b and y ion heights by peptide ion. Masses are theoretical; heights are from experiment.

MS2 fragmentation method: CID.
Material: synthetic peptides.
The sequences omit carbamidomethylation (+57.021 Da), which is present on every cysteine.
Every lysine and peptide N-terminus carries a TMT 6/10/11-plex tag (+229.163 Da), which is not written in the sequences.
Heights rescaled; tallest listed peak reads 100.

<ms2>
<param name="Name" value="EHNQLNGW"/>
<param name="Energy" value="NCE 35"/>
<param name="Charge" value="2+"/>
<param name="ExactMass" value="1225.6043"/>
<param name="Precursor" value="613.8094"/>
<moz>205.097 262.119 359.213 369.690 376.162 426.232 434.707 483.254 489.246 496.272 511.764 610.315 731.347 738.373 851.457 868.406 965.500 1022.522</moz>
<y>3 3 12 31 8 15 2 69 5 17 100 1 3 19 38 3 2 1</y>
<ion>"y1" "y2" "b1" "b4(2+)" "y3" "b5(2+)" "y7(2+)" "b6(2+)" "y4" "b2" "b7(2+)" "b3" "y6" "b4" "b5" "y7" "b6" "b7"</ion>
</ms2>

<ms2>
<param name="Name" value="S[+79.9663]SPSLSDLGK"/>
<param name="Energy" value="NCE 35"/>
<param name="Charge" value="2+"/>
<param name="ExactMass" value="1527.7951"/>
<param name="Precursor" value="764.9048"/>
<moz>376.276 397.169 433.297 484.201 546.381 581.253 661.408 668.285 748.440 781.369 861.524 868.401 948.556 983.428 1045.609 1096.512 1132.641 1153.534</moz>
<y>18 22 13 6 100 11 18 1 21 3 8 3 18 50 68 12 48 4</y>
<ion>"y1" "b1" "y2" "b2" "y3" "b3" "y4" "b4" "y5" "b5" "y6" "b6" "y7" "b7" "y8" "b8" "y9" "b9"</ion>
</ms2>

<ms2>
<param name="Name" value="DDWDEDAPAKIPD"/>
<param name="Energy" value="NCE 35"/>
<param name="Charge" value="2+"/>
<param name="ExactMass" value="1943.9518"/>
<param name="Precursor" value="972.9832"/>
<moz>345.197 460.224 592.822 646.303 650.335 701.440 743.375 761.330 772.477 800.888 857.938 869.529 890.373 906.464 940.567 1005.400 1055.593 1076.437 1173.490 1184.636 1244.527 1299.663 1485.742 1600.769 1601.785 1714.869</moz>
<y>5 16 3 4 2 4 4 30 3 78 100 18 11 10 82 67 5 17 2 13 3 3 8 2 3 2</y>
<ion>"b1" "b2" "y9(2+)" "b3" "y10(2+)" "y4" "y11(2+)" "b4" "y5" "y12(2+)" "b11(2+)" "y6" "b5" "b12(2+)" "y7" "b6" "y8" "b7" "b8" "y9" "b9" "y10" "y11" "y12" "b10" "b11"</ion>
</ms2>

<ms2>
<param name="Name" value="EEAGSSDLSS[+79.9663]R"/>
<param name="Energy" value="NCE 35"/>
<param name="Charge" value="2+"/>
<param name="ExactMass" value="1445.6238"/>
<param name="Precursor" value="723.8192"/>
<moz>329.134 342.117 359.213 416.166 429.149 444.677 480.195 488.255 542.233 544.716 559.292 616.314 657.260 703.346 744.292 790.378 831.324 888.346 905.405 959.383 1018.489 1088.426 1105.521 1272.519</moz>
<y>1 2 9 2 2 68 3 17 16 4 11 11 42 21 7 9 9 6 100 6 11 3 5 3</y>
<ion>"y5(2+)" "y2" "b1" "y7(2+)" "y3" "y8(2+)" "y9(2+)" "b2" "y4" "y10(2+)" "b3" "b4" "y5" "b5" "y6" "b6" "y7" "y8" "b7" "y9" "b8" "y10" "b9" "b10"</ion>
</ms2>

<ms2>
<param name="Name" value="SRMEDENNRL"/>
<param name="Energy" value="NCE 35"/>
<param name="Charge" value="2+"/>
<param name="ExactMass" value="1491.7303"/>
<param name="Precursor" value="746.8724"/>
<moz>317.202 424.710 473.303 516.289 603.275 604.344 645.331 681.325 760.358 848.413 977.456 1020.441 1091.499 1205.542</moz>
<y>1 4 4 14 3 2 92 56 11 100 8 6 2 2</y>
<ion>"b1" "b5(2+)" "b2" "y4" "b8(2+)" "b3" "y5" "b9(2+)" "y6" "b5" "b6" "y8" "b7" "b8"</ion>
</ms2>

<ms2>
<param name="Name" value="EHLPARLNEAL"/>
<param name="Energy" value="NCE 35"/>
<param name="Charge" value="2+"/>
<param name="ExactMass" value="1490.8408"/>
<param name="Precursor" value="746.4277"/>
<moz>332.182 358.208 359.213 389.226 446.225 467.277 496.272 523.819 559.309 567.325 580.841 609.356 645.362 680.880 706.409 715.410 777.446 786.447 883.500 933.547 996.584 1133.643 1160.674</moz>
<y>1 2 25 1 2 8 41 2 1 4 10 52 48 39 3 7 4 3 100 2 24 42 2</y>
<ion>"y3" "y6(2+)" "b1" "b5(2+)" "y4" "b6(2+)" "b2" "b7(2+)" "y5" "y10(2+)" "b8(2+)" "b3" "b9(2+)" "b10(2+)" "b4" "y6" "b5" "y7" "y8" "b6" "y9" "y10" "b8"</ion>
</ms2>

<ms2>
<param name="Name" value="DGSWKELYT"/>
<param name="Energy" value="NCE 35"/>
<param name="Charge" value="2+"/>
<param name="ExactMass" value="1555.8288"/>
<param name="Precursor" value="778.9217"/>
<moz>345.197 402.219 489.251 516.798 581.319 637.861 675.330 719.393 882.513 1032.588 1068.593 1155.625 1161.630 1212.646 1274.714</moz>
<y>9 1 3 14 76 66 3 100 4 1 3 2 1 13 1</y>
<ion>"b1" "b2" "b3" "b5(2+)" "b6(2+)" "b7(2+)" "b4" "b8(2+)" "y5" "b5" "y6" "y7" "b6" "y8" "b7"</ion>
</ms2>

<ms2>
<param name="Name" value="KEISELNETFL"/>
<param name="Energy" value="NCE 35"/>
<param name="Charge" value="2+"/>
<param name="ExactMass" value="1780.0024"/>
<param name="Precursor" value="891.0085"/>
<moz>509.261 523.318 579.860 587.428 623.304 636.882 701.403 716.471 751.927 825.461 829.555 916.587 1045.629 1158.714 1272.756 1401.799 1502.847</moz>
<y>2 13 12 4 2 32 71 6 100 51 6 3 10 12 6 6 3</y>
<ion>"y4" "b5(2+)" "b6(2+)" "b1" "y5" "b7(2+)" "b8(2+)" "b2" "b9(2+)" "b10(2+)" "b3" "b4" "b5" "b6" "b7" "b8" "b9"</ion>
</ms2>

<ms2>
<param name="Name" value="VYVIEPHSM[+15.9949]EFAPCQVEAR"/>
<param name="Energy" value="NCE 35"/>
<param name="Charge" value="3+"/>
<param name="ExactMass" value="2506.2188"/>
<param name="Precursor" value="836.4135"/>
<moz>246.156 301.666 329.239 375.199 430.208 474.267 492.302 534.308 577.824 591.370 602.326 651.342 677.300 704.454 715.863 720.816 762.356 789.345 824.916 859.409 873.442 930.550 1008.469 1017.487 1067.021 1067.609 1077.515 1090.001 1131.542 1167.061 1206.557 1353.593 1440.625</moz>
<y>3 8 14 3 5 5 27 14 11 51 5 8 3 62 19 3 30 46 57 100 3 43 3 5 3 14 30 5 19 8 16 8 16</y>
<ion>"y2" "y5(2+)" "b1" "y3" "y7(2+)" "y4" "b2" "b7(2+)" "b8(2+)" "b3" "y5" "b9(2+)" "y11(2+)" "b4" "b10(2+)" "y12(2+)" "y6" "y13(2+)" "b12(2+)" "y7" "b13(2+)" "b6" "y17(2+)" "b15(2+)" "b16(2+)" "b7" "y9" "y18(2+)" "b17(2+)" "b18(2+)" "y10" "y11" "y12"</ion>
</ms2>

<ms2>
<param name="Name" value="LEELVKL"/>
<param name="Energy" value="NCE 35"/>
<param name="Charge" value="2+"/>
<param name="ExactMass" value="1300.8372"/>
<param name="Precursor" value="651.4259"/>
<moz>343.254 351.260 415.781 472.297 489.360 585.879 588.428 601.339 701.512 714.424 813.492 830.555 959.597</moz>
<y>11 2 1 14 18 100 13 23 16 14 16 19 24</y>
<ion>"b1" "y4(2+)" "y5(2+)" "b2" "y2" "b6(2+)" "y3" "b3" "y4" "b4" "b5" "y5" "y6"</ion>
</ms2>

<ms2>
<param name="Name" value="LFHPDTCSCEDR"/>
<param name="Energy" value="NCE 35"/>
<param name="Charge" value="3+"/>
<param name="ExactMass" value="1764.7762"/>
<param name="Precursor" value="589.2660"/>
<moz>175.119 290.146 314.194 343.254 413.645 420.234 464.168 470.758 490.323 521.682 550.773 570.208 579.219 627.382 638.738 666.251 674.305 712.272 738.826 796.340 826.282 839.461 927.329 1042.356 1139.409</moz>
<y>6 14 11 7 1 33 2 5 22 1 8 100 10 94 2 12 4 2 20 32 10 1 22 6 5</y>
<ion>"y1" "y2" "b3(2+)" "b1" "y6(2+)" "b5(2+)" "y7(2+)" "b6(2+)" "b2" "y8(2+)" "b7(2+)" "y9(2+)" "y4" "b3" "y10(2+)" "y5" "b9(2+)" "y11(2+)" "b10(2+)" "b11(2+)" "y6" "b5" "y7" "y8" "y9"</ion>
</ms2>

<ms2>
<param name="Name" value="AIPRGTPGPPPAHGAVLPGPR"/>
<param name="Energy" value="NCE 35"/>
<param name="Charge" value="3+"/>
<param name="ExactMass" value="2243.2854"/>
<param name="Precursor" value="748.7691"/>
<moz>272.172 301.207 319.703 329.193 355.221 413.261 414.291 426.246 452.262 461.787 487.780 490.298 511.344 536.307 539.330 584.833 587.351 633.359 635.877 638.398 661.870 667.445 671.396 709.436 710.396 724.467 760.920 766.457 768.436 803.954 825.514 853.489 867.482 903.516 910.031 916.008 922.567 958.557 972.550 974.553 979.589 987.068 1035.594 1071.606 1076.641 1168.659 1265.711 1322.733 1341.784 1419.786</moz>
<y>7 26 2 7 2 7 40 30 9 2 7 42 5 40 65 63 63 100 26 33 47 19 77 47 70 33 9 77 23 51 16 72 19 56 81 51 19 5 26 12 33 23 42 44 14 33 19 7 35 7</y>
<ion>"y2" "b1" "y6(2+)" "y3" "y7(2+)" "b6(2+)" "b2" "y4" "y9(2+)" "b7(2+)" "y10(2+)" "b8(2+)" "b3" "y11(2+)" "y5" "y12(2+)" "b10(2+)" "y13(2+)" "b11(2+)" "y6" "y14(2+)" "b4" "b12(2+)" "y7" "y15(2+)" "b5" "y16(2+)" "y8" "b14(2+)" "b15(2+)" "b6" "b16(2+)" "y18(2+)" "y9" "b17(2+)" "y19(2+)" "b7" "b18(2+)" "y20(2+)" "y10" "b8" "b19(2+)" "b20(2+)" "y11" "b9" "y12" "y13" "y14" "b12" "y15"</ion>
</ms2>

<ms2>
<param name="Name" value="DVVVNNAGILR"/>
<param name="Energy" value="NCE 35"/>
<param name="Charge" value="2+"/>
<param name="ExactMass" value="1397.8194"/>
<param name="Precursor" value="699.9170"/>
<moz>288.203 345.197 401.287 428.754 444.266 458.309 478.288 527.822 529.346 543.334 642.402 643.389 756.445 757.432 856.500 870.488 941.525 955.568 998.547 1054.637 1111.631 1224.715</moz>
<y>5 100 2 2 71 14 1 1 80 94 56 27 31 54 84 28 24 81 52 70 37 32</y>
<ion>"y2" "b1" "y3" "y8(2+)" "b2" "y4" "y9(2+)" "y10(2+)" "y5" "b3" "b4" "y6" "b5" "y7" "y8" "b6" "b7" "y9" "b8" "y10" "b9" "b10"</ion>
</ms2>

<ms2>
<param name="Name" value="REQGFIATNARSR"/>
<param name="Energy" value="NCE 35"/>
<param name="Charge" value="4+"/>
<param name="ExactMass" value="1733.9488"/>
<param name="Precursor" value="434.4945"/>
<moz>131.579 175.119 193.639 209.630 245.148 258.161 259.144 262.151 296.839 302.170 322.190 345.861 350.701 352.694 364.868 386.271 388.212 407.555 424.235 444.754 450.569 480.777 489.289 491.942 515.314 516.295 518.288 520.953 546.799 566.819 603.332 610.828 623.841 659.359 675.350 704.380 775.417 847.462</moz>
<y>2 13 8 2 8 8 2 15 3 5 7 2 8 18 2 3 100 5 87 75 3 79 7 21 16 82 38 46 52 26 7 20 28 7 7 3 2 3</y>
<ion>"y2(2+)" "y1" "b1(2+)" "y3(2+)" "y4(2+)" "b2(2+)" "y7(3+)" "y2" "y8(3+)" "y5(2+)" "b3(2+)" "y9(3+)" "b4(2+)" "y6(2+)" "y10(3+)" "b1" "y7(2+)" "y11(3+)" "b5(2+)" "y8(2+)" "y12(3+)" "b6(2+)" "y4" "b11(3+)" "b2" "b7(2+)" "y9(2+)" "b12(3+)" "y10(2+)" "b8(2+)" "y5" "y11(2+)" "b9(2+)" "b10(2+)" "y12(2+)" "y6" "y7" "b5"</ion>
</ms2>